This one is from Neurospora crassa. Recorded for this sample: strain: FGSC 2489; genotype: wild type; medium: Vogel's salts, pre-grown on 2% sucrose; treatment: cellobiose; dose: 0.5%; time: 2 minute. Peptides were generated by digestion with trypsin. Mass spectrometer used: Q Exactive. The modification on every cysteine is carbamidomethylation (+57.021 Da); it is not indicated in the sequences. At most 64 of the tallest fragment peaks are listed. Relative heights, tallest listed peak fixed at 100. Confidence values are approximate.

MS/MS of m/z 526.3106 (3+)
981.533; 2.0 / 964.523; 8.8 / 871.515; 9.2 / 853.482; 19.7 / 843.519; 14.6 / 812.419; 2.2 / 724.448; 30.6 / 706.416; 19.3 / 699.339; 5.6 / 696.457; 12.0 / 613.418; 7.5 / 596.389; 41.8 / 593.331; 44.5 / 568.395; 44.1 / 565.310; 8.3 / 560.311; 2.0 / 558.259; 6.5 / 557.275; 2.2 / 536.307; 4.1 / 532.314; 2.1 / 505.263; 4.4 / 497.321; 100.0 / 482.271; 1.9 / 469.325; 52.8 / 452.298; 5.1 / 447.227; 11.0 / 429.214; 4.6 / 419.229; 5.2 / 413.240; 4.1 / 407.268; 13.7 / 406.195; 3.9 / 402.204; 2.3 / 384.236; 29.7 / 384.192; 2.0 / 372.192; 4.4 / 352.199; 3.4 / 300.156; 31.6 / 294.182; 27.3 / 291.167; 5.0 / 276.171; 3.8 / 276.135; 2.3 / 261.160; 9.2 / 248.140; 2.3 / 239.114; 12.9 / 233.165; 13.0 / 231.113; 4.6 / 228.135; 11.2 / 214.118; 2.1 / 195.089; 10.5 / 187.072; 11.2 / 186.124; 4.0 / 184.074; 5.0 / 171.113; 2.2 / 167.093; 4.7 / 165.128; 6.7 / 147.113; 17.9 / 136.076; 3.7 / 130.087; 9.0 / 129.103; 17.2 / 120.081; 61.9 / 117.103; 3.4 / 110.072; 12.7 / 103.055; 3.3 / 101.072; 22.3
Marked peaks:
  147.113 y1
  294.182 y2
  407.268 y3
  536.307 y4
  593.331 y5
  706.416 y6
  853.482 y7
  981.533 y8
  384.236 b4
  497.321 b5
  596.389 b6
  724.448 b7
  871.515 b8
  129.103 y1-H2O
  130.087 y1-NH3
  276.171 y2-H2O
  964.523 y8-NH3
  482.271 y8-H2O^2
  469.325 a5
  568.395 a6
  696.457 a7
  843.519 a8
  171.113 internal GL
  187.072 internal GE
  228.135 internal VQ
  233.165 internal FI-CO
  248.140 internal QF-CO
  261.160 internal FI
  276.135 internal QF
  300.156 internal IGE
  413.240 internal IGEL
  447.227 internal FIGE
  101.072 Imm-Q
  120.081 Imm-F
Proposed peptide: RGLGLVQFIGELFK
Conf.: 99%
Modified residues: none
Chemical formula: C75H121N19O18
Theoretical neutral mass: 1575.9137 Da
Backbone bonds with an ion: 10 of 13
Species: Neurospora crassa